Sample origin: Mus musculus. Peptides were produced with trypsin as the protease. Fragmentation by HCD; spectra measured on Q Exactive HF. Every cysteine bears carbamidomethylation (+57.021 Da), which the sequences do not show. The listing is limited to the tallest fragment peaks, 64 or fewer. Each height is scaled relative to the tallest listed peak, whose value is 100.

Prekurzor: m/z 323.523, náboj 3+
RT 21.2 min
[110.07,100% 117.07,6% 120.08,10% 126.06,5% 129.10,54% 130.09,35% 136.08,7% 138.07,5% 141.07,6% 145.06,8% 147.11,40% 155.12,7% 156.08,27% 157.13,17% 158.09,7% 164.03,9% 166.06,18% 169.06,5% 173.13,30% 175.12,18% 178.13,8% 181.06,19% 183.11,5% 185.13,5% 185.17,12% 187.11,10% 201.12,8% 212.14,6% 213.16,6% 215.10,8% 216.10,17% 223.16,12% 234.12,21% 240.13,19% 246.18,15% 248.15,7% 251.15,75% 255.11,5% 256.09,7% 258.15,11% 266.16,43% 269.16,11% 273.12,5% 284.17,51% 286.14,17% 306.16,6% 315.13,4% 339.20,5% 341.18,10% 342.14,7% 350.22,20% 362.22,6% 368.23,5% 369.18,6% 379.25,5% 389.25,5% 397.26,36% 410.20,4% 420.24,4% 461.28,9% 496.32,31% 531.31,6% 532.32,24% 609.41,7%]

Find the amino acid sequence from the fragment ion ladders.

The precursor appears at m/z 323.523 with charge 3+; its neutral mass is 967.547 Da.

Series: y; read from: C-terminus; start: water plus a proton (19.018):
y1 147.11: +128.09 = K
y2 284.17: +137.06 = H
y3 397.26: +113.09 = L/I
y4 496.32: +99.06 = V
y5 609.41: +113.09 = L/I
End of the y ladder to MH+: 359.14 = a gap of unknown composition

b series | from N-terminus | start H+ (1.007):
b2 216.10: +215.09 = a gap, perhaps N + T, or Q + S
b3 273.12: +57.02 = G

Across the two ladders, b 273.12 to the complement of y 609.41: 87.03 = S

The steps fix {215.09}GSLVLHK, where a mass stands for residues that they leave open. L = Leu or Ile.

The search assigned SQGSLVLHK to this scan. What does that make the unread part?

215.09: SQ, 215.091 by calculation
Whole peptide: calculated 967.545 Da, measured 967.547.

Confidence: very high, 99%
Ion assignments:
147.11 → y(1)+
284.17 → y(2)+
397.26 → y(3)+
496.32 → y(4)+
609.41 → y(5)+
216.10 → b(2)+
273.12 → b(3)+
129.10 → y(1)-H2O+
130.09 → y(1)-NH3+
266.16 → y(2)-H2O+
379.25 → y(3)-H2O+
368.23 → y(7)-H2O++
255.11 → b(3)-H2O+
256.09 → b(3)-NH3+
342.14 → b(4)-H2O+
240.13 → internal GSL-H2O
258.15 → internal GSL
350.22 → internal VLH
110.07 → imm H